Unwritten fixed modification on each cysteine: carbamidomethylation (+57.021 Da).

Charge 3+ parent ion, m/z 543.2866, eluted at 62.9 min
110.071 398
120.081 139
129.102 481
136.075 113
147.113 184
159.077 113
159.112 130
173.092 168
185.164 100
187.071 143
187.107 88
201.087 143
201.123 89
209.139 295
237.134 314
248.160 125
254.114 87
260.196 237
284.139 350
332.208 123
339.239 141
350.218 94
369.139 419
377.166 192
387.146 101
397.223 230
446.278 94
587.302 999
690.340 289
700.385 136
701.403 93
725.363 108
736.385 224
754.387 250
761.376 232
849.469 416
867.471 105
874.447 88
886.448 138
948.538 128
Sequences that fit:
1. AN(+0.98)GWKPVIAGDTAGAAK (prob. 90%)
Mass error: +0.9 ppm | Matched intensity: 23% | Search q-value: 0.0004 | Order not shown by the fragments: A1-N2, G3-V7, G10-A16
Annotated peaks:
129.102,y1-H2O
147.113,y1
159.077,a2
187.071,b2
201.123,y2-NH3
690.340,y8
754.387,b7
761.376,y9
867.471,b8

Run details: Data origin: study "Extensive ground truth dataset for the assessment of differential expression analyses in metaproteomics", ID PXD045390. For digestion, trypsin was used. Instrument = Orbitrap Exploris 480; fragmentation = HCD.